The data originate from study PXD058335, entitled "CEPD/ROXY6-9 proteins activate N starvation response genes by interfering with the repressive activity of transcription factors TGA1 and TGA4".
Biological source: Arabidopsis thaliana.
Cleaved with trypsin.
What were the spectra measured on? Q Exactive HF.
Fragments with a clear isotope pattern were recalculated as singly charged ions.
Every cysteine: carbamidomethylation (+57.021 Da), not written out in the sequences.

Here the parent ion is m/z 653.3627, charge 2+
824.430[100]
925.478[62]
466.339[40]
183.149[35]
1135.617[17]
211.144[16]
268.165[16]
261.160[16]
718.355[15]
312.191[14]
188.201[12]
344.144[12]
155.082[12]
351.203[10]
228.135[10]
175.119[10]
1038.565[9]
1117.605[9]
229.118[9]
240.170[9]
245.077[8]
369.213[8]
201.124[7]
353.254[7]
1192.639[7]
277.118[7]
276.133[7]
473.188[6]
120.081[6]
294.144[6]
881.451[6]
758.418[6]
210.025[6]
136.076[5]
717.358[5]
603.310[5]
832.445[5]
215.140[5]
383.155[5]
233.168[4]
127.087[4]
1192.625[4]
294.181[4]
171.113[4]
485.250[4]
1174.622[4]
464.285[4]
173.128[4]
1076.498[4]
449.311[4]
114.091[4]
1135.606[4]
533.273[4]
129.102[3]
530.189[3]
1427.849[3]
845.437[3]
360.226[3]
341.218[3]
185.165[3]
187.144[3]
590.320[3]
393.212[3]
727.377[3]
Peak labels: y1-H2O = 129.102, b2 = 171.113, b3 = 228.135, y2 = 261.160, b4 = 341.218, y10-H2O = 1117.605, y10 = 1135.606, y11-H2O = 1174.622, y11 = 1192.625
Likeliest peptide: LGGIE[Methyl]SM[Oxidation]ITLNK
Certainty: less likely, 35%